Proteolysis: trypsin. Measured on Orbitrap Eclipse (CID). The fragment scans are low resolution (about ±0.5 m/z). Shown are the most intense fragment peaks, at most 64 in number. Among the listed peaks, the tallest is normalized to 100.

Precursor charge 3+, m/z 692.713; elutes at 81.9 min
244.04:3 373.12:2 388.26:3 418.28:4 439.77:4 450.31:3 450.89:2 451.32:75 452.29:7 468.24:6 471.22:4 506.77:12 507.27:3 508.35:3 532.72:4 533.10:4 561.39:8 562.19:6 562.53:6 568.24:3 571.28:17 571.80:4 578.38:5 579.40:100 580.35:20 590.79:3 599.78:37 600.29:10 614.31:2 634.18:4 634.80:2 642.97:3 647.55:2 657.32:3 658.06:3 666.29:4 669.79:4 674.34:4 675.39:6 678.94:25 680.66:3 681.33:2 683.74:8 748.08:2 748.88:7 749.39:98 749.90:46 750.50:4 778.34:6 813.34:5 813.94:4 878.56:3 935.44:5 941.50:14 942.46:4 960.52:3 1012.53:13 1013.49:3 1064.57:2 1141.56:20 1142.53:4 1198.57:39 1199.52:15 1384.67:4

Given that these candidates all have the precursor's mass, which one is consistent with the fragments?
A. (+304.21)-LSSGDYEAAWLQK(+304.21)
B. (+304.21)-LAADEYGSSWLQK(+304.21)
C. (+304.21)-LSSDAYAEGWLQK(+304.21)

Result: C, (+304.21)-LSSDAYAEGWLQK(+304.21). How many b and y ions does each candidate match? 8 for A, 8 for B and 16 for C.

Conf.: confident, 99%
Peak labels: b1 = 418.28, y4++ = 439.77, y1 = 451.32, y1 13C = 452.29, y5++ = 468.24, b6++ = 471.22, b7++ = 506.77, y6++ = 532.72, y2-H2O = 561.39, y7++ = 568.24, b8++ = 571.28, y2 = 579.40, y2 13C = 580.35, b9-H2O++ = 590.79, b9++ = 599.78, b11++ = 749.39, b5 = 778.34, y4 = 878.56, b6 = 941.50, b6 13C = 942.46, b7 = 1012.53, b7 13C = 1013.49, y6 = 1064.57, b8 = 1141.56, b8 13C = 1142.53, b9 = 1198.57, b9 13C = 1199.52, b10 = 1384.67